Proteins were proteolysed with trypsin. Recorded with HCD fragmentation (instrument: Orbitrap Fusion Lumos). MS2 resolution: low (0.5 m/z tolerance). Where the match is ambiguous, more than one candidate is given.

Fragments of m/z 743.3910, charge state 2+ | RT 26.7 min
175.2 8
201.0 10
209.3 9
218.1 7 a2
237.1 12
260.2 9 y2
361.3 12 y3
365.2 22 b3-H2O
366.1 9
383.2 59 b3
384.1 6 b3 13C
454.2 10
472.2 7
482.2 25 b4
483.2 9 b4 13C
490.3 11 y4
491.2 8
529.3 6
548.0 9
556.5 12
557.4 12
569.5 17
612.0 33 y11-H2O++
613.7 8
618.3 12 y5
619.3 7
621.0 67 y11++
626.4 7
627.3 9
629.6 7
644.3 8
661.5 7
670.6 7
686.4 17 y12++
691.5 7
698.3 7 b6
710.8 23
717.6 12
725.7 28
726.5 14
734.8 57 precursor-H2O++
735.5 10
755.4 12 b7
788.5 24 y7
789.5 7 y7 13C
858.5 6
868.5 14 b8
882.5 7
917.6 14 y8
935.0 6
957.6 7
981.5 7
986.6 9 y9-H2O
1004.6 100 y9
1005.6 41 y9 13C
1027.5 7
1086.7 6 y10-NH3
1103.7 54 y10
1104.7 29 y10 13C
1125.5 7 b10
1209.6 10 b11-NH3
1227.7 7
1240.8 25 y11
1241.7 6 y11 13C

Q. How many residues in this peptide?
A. It contains 13 residues.

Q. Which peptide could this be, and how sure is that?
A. NMHVSEGLKETLK, very high